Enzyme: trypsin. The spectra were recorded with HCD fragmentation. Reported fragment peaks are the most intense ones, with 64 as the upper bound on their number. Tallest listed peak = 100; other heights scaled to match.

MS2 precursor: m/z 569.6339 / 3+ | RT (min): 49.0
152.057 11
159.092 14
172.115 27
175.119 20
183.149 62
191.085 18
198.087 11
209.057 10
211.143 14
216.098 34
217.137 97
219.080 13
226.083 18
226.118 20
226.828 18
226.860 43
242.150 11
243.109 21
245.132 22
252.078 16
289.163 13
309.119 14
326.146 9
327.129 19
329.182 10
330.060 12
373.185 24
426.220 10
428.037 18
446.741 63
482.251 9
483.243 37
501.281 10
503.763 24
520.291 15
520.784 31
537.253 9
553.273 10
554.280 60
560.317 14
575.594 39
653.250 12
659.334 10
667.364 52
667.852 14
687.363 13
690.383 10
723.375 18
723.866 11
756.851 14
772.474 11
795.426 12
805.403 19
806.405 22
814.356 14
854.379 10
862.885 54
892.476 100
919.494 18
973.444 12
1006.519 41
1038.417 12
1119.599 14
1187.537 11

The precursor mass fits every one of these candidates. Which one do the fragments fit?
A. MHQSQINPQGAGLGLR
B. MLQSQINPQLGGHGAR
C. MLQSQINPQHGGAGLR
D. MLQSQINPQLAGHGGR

D

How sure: 99%
Peak annotations: 892.476 y9, 217.137 a2, 446.741 y9^2+, 554.280 y6, 667.364 y7, 1006.519 y10, 483.243 y5, 216.098 int(QS), 503.763 y10^2+, 245.132 b2, 226.118 int(PQ), 175.119 y1, 667.852 y13^2+, 1119.599 y11, 289.163 y3, 795.426 y8, 242.150 int(LQ), 198.087 int(QS-18), 329.182 int(LQS), 426.220 y4, 659.334 y13-17^2+, 537.253 y6-17